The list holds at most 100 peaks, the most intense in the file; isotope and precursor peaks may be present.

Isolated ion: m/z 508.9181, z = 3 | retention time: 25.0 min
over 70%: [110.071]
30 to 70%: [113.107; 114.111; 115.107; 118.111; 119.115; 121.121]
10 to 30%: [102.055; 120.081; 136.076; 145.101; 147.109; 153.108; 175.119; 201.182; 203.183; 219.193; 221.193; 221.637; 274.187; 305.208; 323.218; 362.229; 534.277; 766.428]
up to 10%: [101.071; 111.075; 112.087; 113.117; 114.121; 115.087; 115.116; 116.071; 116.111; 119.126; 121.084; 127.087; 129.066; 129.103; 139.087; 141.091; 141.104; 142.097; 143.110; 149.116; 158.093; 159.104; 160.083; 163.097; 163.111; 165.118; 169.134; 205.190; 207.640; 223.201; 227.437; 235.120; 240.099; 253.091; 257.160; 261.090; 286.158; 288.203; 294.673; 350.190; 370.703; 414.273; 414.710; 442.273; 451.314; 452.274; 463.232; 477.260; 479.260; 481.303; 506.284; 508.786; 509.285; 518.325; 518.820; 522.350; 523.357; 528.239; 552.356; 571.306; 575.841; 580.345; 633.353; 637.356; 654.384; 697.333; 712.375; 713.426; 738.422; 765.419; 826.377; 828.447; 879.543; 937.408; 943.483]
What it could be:
- [iTRAQ8plex]-HEQEYMEVR (99%)
Mods: an iTRAQ 8-plex tag on the N-terminus
Molecular formula: C58[13C]7H101N18[15N]O21S
Calculated monoisotopic mass: 1523.7345 Da
Error: -1.3 ppm
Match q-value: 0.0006
Source protein: Transmembrane p24 trafficking protein 2 (TMED2, A0A8C2QZJ7)
Protein's organism: Capra hircus
Measured neutral mass: 1523.732 Da
Residues whose order the peaks leave open: M6-E7
Matched peaks: 175.119 y(1) | 274.187 y(2) | 534.277 y(4) | 697.333 y(5) | 826.377 y(6) | 442.273 b(1) | 221.637 b(1)^2 | 571.306 b(2) | 286.158 b(2)^2 | 350.190 b(3)^2 | 414.710 b(4)^2 | 158.093 y(1)-17 | 257.160 y(2)-17 | 937.408 y(7)-17 | 414.273 a(1) | 101.071 Imm-Q | 102.055 Imm-E | 110.071 Imm-H | 112.087 Imm-R-17 | 136.076 Imm-Y | 113.107 reporter ion | 113.117 reporter ion | 114.111 reporter ion | 114.121 reporter ion | 115.107 reporter ion | 115.116 reporter ion | 116.111 reporter ion | 118.111 reporter ion | 119.115 reporter ion | 121.121 reporter ion | 111.075 Imm-H M+1

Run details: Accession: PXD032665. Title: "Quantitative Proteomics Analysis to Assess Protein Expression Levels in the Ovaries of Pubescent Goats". Source organism: Capra hircus. The sample: strain: Anhui white goat; material: ovary; itraq mix: prepubertal and pubertal ovaries. Digestion of the proteins employed trypsin. MS used: Q Exactive HF.